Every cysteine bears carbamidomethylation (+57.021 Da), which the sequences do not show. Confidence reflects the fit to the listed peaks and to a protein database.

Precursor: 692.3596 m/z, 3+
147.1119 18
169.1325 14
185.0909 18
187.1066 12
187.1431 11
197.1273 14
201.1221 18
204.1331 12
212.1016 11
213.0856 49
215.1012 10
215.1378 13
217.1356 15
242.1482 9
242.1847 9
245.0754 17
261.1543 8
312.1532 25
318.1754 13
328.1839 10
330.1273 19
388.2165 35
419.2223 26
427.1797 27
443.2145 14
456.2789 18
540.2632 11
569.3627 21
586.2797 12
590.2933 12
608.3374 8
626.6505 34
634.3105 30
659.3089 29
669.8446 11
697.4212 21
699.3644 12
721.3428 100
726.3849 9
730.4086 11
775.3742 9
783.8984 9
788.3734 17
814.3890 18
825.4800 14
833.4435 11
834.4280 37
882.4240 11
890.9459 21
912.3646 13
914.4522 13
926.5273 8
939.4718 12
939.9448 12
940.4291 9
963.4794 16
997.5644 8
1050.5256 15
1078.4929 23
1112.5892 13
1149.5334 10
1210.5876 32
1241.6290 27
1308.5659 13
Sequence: KLDVLQQTADEISSQTGNK
Confidence: near certain
Close rivals: none close
PTMs: none
Molecular formula: C86H147N25O34
Matched intensity: 36%
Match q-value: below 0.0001
Taxon: Sparus aurata
Residues the ladder does not order: K1-L2, D3-V4, S14-Q15
Ions assigned:
- 147.1119: y1
- 261.1543: y2
- 318.1754: y3
- 419.2223: y4
- 634.3105: y6
- 721.3428: y7
- 834.4280: y8
- 1078.4929: y10
- 1149.5334: y11
- 242.1847: b2
- 456.2789: b4
- 569.3627: b5
- 697.4212: b6
- 825.4800: b7
- 926.5273: b8
- 997.5644: b9
- 1112.5892: b10
- 1241.6290: b11
- 328.1839: int(LDV)

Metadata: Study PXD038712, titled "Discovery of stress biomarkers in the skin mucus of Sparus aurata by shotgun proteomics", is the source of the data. Species sampled: Sparus aurata. Gilthead seabream were exposed to mild and more intense levels of different stressors (overcrowding, repeated net-handling, hypoxia) in triplicate tanks, with four fish per tank sampled. Skin mucus proteomes were profiled by shotgun proteomics to find minimally invasive stress biomarkers and stress-related pathway changes. Recorded for this sample: material: skin mucus; treatment: hypoxia. Digestion protease: trypsin. MS used: Q Exactive.